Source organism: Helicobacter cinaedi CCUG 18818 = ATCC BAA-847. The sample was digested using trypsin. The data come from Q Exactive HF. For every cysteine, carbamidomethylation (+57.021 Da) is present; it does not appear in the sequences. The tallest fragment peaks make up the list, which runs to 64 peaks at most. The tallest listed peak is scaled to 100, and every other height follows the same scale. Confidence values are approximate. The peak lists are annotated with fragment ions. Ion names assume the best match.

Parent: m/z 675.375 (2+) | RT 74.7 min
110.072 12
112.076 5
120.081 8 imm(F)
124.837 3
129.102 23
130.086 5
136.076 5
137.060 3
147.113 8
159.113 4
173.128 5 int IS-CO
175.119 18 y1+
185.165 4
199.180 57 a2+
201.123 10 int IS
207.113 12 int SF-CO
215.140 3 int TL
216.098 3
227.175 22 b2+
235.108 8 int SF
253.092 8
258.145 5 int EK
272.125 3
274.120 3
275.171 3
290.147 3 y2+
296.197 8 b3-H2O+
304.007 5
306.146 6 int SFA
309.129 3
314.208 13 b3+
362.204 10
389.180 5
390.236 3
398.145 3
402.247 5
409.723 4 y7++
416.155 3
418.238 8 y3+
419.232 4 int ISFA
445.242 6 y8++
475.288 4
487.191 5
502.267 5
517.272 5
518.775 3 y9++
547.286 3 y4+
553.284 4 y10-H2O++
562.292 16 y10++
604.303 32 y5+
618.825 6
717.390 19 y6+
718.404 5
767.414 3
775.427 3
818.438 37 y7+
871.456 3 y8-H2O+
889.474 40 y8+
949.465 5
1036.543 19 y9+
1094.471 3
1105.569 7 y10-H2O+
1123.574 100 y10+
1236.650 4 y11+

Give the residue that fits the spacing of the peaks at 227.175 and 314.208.
The peaks are 87.033 apart, matching serine (S) with residue mass 87.032.

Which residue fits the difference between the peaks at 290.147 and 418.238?
Taking the difference yields 128.091, in agreement with lysine (K), residue mass 128.095.

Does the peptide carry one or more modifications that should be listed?
Nope.

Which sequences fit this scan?
IISFATLGEKDR 0.99

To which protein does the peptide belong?
Cell shape-determining protein MreC (mreC, A0AAI8QI66), residues 110 to 121.

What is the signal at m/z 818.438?
mz=818.438; ion=y7+; description=the last 7 residues (TLGEKDR), charge 1+